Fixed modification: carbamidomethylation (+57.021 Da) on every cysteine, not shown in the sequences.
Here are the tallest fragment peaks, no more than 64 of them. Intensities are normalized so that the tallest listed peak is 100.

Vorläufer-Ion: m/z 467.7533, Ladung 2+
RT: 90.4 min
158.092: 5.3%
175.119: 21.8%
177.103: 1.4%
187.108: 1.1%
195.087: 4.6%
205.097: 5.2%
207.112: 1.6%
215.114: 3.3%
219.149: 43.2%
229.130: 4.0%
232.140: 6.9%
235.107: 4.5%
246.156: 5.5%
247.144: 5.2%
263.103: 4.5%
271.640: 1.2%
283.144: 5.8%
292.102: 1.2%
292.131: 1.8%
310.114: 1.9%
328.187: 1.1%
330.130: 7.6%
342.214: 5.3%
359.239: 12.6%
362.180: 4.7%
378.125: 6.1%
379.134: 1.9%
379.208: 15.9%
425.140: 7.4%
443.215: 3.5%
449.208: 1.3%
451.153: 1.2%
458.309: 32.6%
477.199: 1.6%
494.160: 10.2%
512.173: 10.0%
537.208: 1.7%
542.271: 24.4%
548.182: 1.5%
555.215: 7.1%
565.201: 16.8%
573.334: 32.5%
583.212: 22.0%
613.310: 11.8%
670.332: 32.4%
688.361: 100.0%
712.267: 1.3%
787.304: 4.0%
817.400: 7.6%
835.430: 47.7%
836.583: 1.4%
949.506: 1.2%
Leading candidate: VFDDVLAR
Reliability: 0.70
Next best: VFDDVIAR, probability 0.25
Precursor neutral mass: 933.492 Da
Peak labels (best match): 158.092 is y1-NH3, 175.119 is y1, 219.149 is a2, 235.107 is internal FD-CO, 246.156 is y2, 247.144 is b2, 263.103 is internal FD, 328.187 is internal DVL, 330.130 is internal DDV, 342.214 is y3-NH3, 359.239 is y3, 443.215 is internal DDVL, 458.309 is y4, 477.199 is b4, 573.334 is y5, 688.361 is y6, 835.430 is y7
Probably co-isolated: HGDDSAFGAYFGR (3+), giving 195.087 is b2, 232.140 is y2, 310.114 is b3, 379.208 is y3, 425.140 is b4, 512.173 is b5, 542.271 is y4, 583.212 is b6, 613.310 is y5, 670.332 is y6, 787.304 is b8, 817.400 is y7

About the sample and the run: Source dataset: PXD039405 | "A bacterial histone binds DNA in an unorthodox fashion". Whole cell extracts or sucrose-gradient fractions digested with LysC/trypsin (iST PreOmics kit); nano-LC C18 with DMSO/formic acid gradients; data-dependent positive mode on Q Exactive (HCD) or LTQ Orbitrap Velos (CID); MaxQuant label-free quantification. Sample conditions: organism: Bdellovibrio bacteriovorus; material: cells; extract: whole cell extract; method: Q Exactive, HCD, 120 min gradient. The peptides come from proteins digested with trypsin. The spectra were recorded with HCD fragmentation.